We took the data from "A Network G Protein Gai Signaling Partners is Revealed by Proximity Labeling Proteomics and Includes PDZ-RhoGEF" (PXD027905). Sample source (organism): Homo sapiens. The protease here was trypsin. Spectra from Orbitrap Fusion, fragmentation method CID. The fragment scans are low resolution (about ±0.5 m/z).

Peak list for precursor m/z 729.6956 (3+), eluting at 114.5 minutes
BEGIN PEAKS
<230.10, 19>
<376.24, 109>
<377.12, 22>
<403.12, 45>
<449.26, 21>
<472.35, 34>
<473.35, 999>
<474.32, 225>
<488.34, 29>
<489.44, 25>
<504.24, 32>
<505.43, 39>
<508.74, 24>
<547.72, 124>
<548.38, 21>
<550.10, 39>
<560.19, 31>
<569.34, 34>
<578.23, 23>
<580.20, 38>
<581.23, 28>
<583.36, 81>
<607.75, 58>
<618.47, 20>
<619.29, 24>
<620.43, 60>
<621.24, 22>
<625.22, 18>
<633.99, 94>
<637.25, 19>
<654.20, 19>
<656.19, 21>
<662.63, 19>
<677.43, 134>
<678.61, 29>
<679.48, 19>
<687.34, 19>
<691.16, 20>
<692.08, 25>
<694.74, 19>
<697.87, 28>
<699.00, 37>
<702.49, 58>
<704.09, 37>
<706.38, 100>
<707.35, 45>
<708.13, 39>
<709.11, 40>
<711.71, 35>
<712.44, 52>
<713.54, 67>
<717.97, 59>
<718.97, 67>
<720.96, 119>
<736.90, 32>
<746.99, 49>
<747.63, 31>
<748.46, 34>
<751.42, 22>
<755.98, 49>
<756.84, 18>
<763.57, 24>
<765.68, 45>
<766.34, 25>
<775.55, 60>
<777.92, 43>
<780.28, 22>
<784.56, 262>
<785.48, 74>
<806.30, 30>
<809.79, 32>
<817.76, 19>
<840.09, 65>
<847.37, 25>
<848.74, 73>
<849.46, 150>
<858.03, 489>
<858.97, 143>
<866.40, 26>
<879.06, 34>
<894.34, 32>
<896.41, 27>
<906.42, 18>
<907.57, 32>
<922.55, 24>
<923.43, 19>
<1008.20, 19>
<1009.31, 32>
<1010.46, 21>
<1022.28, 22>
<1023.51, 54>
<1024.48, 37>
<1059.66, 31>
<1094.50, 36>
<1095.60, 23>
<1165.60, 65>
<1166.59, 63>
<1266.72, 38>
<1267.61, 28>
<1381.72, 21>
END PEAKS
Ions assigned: 376.24 [y1], 473.35 [y2], 620.43 [y3], 677.43 [y4], 706.38 [b4], 763.57 [b5], 1023.51 [b7], 1094.50 [b8], 1165.60 [b9], 1266.72 [b10], 633.99 [b10++], 1381.72 [b11], 784.56 [b13++], 858.03 [b14++], 488.34 [b2-H2O], 547.72 [b8++ or y8++], 474.32 [y2 M+1], 621.24 [y3 M+1], 678.61 [y4 M+1], 707.35 [b4 M+1], 1024.48 [b7 M+1], 1095.60 [b8 M+1], 1267.61 [b10 M+1]
Proposed peptide: (tmt)-FETVGMEAATDEGM(ox)PK(tmt) (99%)
Mods: a TMT 6/10/11-plex tag on the N-terminus, oxidation on M14 and a TMT 6/10/11-plex tag on K16
Formula: C88[13C]8H153N19[15N]2O32S2
Calculated mass: 2186.0641 Da
Precursor error: +0.4 ppm
Matched intensity: 51%
Taxon: Homo sapiens